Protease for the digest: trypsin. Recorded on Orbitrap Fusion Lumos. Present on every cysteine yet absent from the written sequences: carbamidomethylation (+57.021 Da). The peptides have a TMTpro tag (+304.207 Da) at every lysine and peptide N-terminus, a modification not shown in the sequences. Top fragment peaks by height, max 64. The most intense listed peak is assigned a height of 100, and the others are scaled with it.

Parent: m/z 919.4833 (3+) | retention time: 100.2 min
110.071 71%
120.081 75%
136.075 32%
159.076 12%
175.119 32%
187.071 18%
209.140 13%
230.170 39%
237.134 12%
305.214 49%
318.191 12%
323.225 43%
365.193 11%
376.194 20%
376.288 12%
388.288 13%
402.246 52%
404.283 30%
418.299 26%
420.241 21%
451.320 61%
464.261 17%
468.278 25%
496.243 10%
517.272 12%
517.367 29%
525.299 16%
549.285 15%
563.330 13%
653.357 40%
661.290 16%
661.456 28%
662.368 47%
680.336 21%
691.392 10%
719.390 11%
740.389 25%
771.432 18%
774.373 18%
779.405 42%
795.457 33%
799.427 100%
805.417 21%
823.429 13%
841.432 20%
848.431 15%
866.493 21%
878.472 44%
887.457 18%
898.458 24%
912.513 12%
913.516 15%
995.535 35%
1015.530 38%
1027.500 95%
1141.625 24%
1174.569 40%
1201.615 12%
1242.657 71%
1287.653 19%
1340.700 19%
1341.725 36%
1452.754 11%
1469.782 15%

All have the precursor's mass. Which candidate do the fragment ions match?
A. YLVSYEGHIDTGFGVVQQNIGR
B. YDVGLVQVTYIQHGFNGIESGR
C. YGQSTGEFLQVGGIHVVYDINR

(C)
Matched b and y ions by option: 3 for A, 2 for B and 19 for C.

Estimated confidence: confident
Explained peaks:
110.071  Imm-H
120.081  Imm-F
136.075  Imm-Y
159.076  int TG
175.119  y1
187.071  int GE
209.140  int HV-CO
237.134  int HV
305.214  cleaved tag
365.193  int GGIH
402.246  y3
468.278  b1
517.272  y4
525.299  b2
653.357  b3
662.368  y12-H2O++
680.336  y5
740.389  b4
779.405  y6
823.429  b5-H2O
841.432  b5
878.472  y7
898.458  b6
1015.530  y8
1027.500  b7
1174.569  b8
1242.657  y11
1287.653  b9
1341.725  y12
1452.754  y13-NH3
1469.782  y13